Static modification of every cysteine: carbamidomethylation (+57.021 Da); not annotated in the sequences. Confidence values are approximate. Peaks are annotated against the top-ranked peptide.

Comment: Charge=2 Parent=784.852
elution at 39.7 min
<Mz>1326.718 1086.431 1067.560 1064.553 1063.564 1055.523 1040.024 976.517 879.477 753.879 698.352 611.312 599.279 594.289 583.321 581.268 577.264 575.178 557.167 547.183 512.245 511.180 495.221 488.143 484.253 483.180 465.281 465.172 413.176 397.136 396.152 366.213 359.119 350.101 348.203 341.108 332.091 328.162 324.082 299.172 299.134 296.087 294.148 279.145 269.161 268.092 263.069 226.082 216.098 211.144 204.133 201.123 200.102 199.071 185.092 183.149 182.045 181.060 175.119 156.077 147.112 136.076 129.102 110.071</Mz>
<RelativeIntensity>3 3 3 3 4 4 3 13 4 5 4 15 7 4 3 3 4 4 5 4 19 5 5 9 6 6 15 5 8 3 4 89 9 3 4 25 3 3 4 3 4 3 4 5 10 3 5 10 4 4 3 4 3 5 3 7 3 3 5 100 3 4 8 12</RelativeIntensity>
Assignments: imm H (110.071), y1+ (156.077), int PI-CO (183.149), int SP (185.092), int PI (211.144), a2+ (216.098), b2-H2O+ (226.082), int DM[Oxidation] (263.069), y2+ (269.161), int PSN (299.134), int NNV (328.162), int DM[Oxidation]S-H2O (332.091), b3-H2O+ (341.108), y3-H2O+ (348.203), int DM[Oxidation]S (350.101), b3+ (359.119), y3+ (366.213), int PSNN (413.176), y4+ (465.281), b4-H2O+ (488.143), int PSNNV (512.245), b5-H2O+ (575.178), int PSNNVV (611.312), y9+ (976.517)
Top hit: ENDM[Oxidation]SPSNNVVPIH - 99%
Molecular formula: C64H101N19O25S
Calculated mass: 1567.6937 Da
Intensity explained: 70%
Bond coverage: 6 of 13
From protein: Ras-related protein Rab-11A (RAB11A, P62491)
Location: 186-199
Stretches of unproven order: E1-D3, M4-S5, P6-V10

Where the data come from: The biological source of the sample is Homo sapiens. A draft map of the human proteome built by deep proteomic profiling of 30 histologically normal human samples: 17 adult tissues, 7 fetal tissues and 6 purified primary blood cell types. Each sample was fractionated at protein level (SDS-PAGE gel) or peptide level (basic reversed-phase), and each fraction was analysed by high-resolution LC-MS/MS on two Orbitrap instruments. Which fragmentation method? HCD.